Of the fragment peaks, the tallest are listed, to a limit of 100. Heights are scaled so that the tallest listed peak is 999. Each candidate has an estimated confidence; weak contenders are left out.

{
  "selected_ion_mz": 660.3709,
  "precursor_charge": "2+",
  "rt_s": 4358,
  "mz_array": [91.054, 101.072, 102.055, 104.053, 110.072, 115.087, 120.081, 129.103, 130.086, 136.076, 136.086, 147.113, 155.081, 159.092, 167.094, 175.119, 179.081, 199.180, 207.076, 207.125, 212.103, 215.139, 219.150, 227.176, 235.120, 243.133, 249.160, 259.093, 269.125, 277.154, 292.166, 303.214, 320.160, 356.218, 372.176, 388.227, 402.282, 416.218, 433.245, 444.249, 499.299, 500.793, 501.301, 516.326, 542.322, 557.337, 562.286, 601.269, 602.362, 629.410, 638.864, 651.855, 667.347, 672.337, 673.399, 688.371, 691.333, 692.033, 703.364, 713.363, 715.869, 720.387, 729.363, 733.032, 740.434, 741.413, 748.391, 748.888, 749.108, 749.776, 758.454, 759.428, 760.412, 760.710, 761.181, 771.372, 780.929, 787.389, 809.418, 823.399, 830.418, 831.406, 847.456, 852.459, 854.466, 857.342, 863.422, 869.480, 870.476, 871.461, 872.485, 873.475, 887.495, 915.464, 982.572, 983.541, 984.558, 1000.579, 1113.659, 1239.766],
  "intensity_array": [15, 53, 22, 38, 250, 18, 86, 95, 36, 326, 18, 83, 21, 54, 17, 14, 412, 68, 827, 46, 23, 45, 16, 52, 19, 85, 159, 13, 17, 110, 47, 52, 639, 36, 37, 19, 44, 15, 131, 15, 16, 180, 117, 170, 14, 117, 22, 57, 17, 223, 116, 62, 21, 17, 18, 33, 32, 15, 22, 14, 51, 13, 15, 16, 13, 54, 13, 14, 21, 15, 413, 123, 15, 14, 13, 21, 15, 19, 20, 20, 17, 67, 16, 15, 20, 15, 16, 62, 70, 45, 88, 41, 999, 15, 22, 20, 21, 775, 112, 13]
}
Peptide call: (carb)-YIIEELNVRK
Conf.: 0.99
Modifications: carbamylation on the N-terminus | Monoisotopic mass: 1318.7245 Da | From protein: Isoleucine--tRNA ligase, cytoplasmic (IARS1, P41252) | Residues: 869-878 | Observed mass: 1318.727 Da | Residues whose order the peaks leave open: none
Ion assignments:
| m/z | ion |
|---|---|
| 102.055 | E immonium |
| 129.103 | y1-18 |
| 130.086 | y1-17 |
| 136.076 | Y immonium |
| 147.113 | y1 |
| 179.081 | a1 |
| 199.180 | int II-28 |
| 207.076 | b1 |
| 215.139 | int IE-28 |
| 227.176 | int II |
| 243.133 | int IE |
| 259.093 | int EE |
| 292.166 | a2 |
| 303.214 | y2 |
| 320.160 | b2 |
| 356.218 | int IIE |
| 372.176 | int IEE |
| 402.282 | y3 |
| 433.245 | b3 |
| 444.249 | y7^2 |
| 499.299 | y4-17 |
| 500.793 | y8^2 |
| 516.326 | y4 |
| 557.337 | y9^2 |
| 562.286 | b4 |
| 629.410 | y5 |
| 651.855 | precursor-17^2 |
| 691.333 | b5 |
| 758.454 | y6 |
| 869.480 | y7-18 |
| 870.476 | y7-17 |
| 887.495 | y7 |
| 982.572 | y8-18 |
| 1000.579 | y8 |
| 1113.659 | y9 |

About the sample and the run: The biological material was derived from Homo sapiens. The sample: strain: U2OS; treatment: hydroxyurea; time: 2 h; extract: His10-SUMO-2 conjugate purification (denaturing). Enzyme: trypsin. Fragment ions were generated by HCD.